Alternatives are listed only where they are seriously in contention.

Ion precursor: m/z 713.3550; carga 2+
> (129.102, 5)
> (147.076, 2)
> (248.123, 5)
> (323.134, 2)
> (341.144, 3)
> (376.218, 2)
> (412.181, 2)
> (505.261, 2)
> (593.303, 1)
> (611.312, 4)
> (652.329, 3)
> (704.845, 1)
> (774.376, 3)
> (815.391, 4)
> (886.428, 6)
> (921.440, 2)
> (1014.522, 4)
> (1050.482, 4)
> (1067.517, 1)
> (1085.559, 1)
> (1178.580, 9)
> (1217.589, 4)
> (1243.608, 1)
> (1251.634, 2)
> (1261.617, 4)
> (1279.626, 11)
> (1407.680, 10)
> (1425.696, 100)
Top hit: [Gln->pyro-Glu]-QTQAKAYFEKTQ
ID confidence: 99%
PTMs: cyclisation to pyroglutamate on the N-terminus
Molecular formula: C64H96N16O21
Theoretical neutral mass: 1424.6936 Da
Share of listed intensity explained: 89%
Bonds covered: 9 of 11
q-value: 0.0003
Source protein: Apolipoprotein A-II (APOA2, P81644)
Organism: Bos taurus
Neutral mass: 1424.695 Da
Order taken from the database: Q1-Q3
Matched peaks:
147.08,y1
248.12,y2
323.13,b3-H2O
341.14,b3
376.22,y3
412.18,b4
505.26,y4
593.30,b6-H2O
611.31,b6
652.33,y5
774.38,b7
815.39,y6
886.43,y7
921.44,b8
1014.52,y8
1050.48,b9
1085.56,y9
1178.58,b10
1251.63,a11
1261.62,b11-H2O
1279.63,b11
1425.70,prec

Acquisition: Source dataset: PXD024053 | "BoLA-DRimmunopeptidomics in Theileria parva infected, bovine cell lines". Origin (species): Bos taurus. Undigested sample; no protease applied.